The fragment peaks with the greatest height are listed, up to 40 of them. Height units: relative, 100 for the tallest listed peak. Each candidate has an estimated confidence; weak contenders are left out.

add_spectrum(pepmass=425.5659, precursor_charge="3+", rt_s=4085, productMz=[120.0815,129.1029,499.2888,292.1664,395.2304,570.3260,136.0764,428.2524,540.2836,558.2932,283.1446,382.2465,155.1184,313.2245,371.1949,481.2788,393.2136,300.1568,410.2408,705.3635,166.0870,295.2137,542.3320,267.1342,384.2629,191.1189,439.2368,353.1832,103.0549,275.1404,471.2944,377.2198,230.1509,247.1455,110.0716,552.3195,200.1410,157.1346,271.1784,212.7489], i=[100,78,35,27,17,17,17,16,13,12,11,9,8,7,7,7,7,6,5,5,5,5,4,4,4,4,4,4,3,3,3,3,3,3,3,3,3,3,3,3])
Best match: KALDAAFYKTF
Confidence in the match: 0.99
PTMs: none | Elemental formula: C62H91N13O16 | Theoretical neutral mass: 1273.6707 Da | Precursor mass error: +4.1 ppm | Bonds covered: 9 of 10 | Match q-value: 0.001 | Precursor neutral mass: 1273.676 Da
Identified fragments:
- 120.0815: imm F
- 499.2888: b5
- 292.1664: int(YK)
- 395.2304: y3
- 570.3260: b6
- 136.0764: imm Y
- 428.2524: b4
- 540.2836: y4-H2O
- 558.2932: y4
- 313.2245: b3
- 371.1949: int(ALDA)
- 481.2788: b5-H2O
- 393.2136: int(YKT)
- 300.1568: int(ALD)
- 410.2408: b4-H2O
- 705.3635: y5
- 166.0870: y1
- 295.2137: b3-H2O
- 542.3320: a6
- 267.1342: y2
- 439.2368: int(FYK)
- 353.1832: y5^2
- 471.2944: a5
- 377.2198: y3-H2O
- 230.1509: int(KT)
- 552.3195: b6-H2O
- 200.1410: b2

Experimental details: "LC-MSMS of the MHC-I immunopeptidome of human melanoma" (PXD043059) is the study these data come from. The sample analysed here came from Homo sapiens. Sample conditions: extract: MHC class I immunoprecipitated peptides. The experiment did not involve protease digestion of the sample. The mass spectrometer used for acquisition was orbitrap.